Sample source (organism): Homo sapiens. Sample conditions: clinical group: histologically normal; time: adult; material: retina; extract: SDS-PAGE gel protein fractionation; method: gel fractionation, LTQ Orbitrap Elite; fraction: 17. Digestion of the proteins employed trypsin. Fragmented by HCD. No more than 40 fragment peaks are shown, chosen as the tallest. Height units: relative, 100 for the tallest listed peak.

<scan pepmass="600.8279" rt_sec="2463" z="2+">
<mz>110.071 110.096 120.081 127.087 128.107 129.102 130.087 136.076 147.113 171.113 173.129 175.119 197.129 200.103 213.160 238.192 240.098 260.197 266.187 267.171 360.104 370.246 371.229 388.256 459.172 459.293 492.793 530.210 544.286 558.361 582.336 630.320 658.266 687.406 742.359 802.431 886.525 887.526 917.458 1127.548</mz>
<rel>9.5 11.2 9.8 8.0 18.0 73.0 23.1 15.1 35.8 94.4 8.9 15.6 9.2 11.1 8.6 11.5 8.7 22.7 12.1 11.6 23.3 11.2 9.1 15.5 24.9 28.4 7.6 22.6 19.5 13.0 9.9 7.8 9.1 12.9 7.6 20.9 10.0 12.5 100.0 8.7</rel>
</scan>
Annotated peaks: 147.113: y1 | 260.197: y2 | 388.256: y3 | 459.293: y4 | 558.361: y5 | 687.406: y6 | 802.431: y7 | 917.458: y8 | 742.359: b6 | 129.102: y1-H2O | 130.087: y1-NH3 | 370.246: y3-H2O | 266.187: b2-H2O | 267.171: b2-NH3 | 128.107: a1 | 371.229: a3 | 171.113: VA internal | 200.103: AQ internal | 360.104: DDE internal | 459.172: DDEV internal
Peptide: (ac)-LKDDEVAQLK (high, 98%)
PTMs: acetylation on the N-terminus
Calculated monoisotopic mass: 1199.6398 Da
Precursor error: +1.2 ppm
Backbone bonds with an ion: 8 of 9
Protein: L-lactate dehydrogenase B chain (LDHB, P07195)
Residues: 309-318
Taxon: Homo sapiens
Order taken from the database: L1-K2